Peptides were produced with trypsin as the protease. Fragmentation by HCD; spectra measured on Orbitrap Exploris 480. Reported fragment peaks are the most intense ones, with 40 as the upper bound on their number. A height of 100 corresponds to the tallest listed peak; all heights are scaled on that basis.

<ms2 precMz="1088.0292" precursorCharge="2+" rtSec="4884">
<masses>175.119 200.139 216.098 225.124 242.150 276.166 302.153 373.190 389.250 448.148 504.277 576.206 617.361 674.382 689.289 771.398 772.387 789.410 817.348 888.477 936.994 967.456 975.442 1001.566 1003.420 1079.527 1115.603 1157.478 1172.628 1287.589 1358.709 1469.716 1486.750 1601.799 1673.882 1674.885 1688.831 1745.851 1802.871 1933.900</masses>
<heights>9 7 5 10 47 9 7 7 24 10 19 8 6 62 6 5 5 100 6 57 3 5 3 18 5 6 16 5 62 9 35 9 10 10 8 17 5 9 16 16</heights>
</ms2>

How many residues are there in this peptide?
Its length is 20 residues.

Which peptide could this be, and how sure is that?
#1 LQMGGSDQWGNIVN[Deamidated]GIDLTR: high

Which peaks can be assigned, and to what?
789.41 = y_7+, 674.38 = y_6+, 1172.63 = y_11+, 888.48 = y_8+, 242.15 = b_2+, 1358.71 = y_12+, 389.25 = y_3+, 504.28 = y_4+, 1001.57 = y_9+, 1115.60 = y_10+, 1802.87 = y_17+, 1933.90 = y_18+, 1601.80 = y_14+, 1486.75 = y_13+, 225.12 = b_2-NH3+, 1745.85 = y_16+, 1287.59 = b_12+, 175.12 = y_1+, 276.17 = y_2+, 373.19 = b_3+, 617.36 = y_5+, 689.29 = b_7+, 1079.53 = p-NH3++, 817.35 = b_8+, 772.39 = y_7-NH3+, 1003.42 = b_9+, 967.46 = y_18++, 1688.83 = y_15+, 771.40 = y_7-H2O+, 1157.48 = b_11-NH3+

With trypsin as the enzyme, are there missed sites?
The peptide contains none.

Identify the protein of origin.
Tyrosine--tRNA ligase (tyrS, A1B3B3), residues 194 to 213.